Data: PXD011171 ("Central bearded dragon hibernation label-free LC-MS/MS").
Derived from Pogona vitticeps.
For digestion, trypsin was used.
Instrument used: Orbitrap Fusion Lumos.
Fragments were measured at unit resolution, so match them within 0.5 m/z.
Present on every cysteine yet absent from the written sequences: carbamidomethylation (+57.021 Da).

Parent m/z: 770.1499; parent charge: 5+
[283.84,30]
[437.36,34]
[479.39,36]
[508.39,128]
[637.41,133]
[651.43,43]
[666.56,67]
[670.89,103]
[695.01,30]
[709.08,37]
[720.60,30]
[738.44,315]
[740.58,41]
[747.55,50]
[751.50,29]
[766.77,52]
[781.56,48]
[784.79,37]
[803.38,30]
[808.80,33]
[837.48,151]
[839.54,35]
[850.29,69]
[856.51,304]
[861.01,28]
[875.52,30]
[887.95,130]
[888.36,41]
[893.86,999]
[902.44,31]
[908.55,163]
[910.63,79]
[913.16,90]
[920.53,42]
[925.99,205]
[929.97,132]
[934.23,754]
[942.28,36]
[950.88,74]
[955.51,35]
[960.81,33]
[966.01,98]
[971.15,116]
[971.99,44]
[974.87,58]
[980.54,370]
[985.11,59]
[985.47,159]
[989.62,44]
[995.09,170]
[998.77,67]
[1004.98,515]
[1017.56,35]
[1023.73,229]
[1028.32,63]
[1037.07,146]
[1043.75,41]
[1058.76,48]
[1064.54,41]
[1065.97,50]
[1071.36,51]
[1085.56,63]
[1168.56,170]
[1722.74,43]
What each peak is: y3 +MMR 437.36, y4 +A 508.39, y5 +E 637.41, y6 +T 738.44, y7 +V 837.48, y8 +A 908.55, y17(2+) 985.11, y23(3+) 913.16, y26(3+) +DGC 1023.73, b6 651.43, b12(2+) 666.56, b15 +FED 1722.74, b25(3+) 980.54, y22-18(3+) or b23-18(3+) 887.95, y22(3+) or b23(3+) 893.86, y10 or b11 1168.56
Best match: IPRQVGQDGCGYFEDRRPSANCDPYAVTEAMMR, 99%
Modified residues: only the fixed ones
Mass error: +0.0 ppm
Matched intensity: 42%
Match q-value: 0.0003
Protein: Glutamine synthetase (LOC110087437, A0A6J0UVP6)
Protein's organism: Pogona vitticeps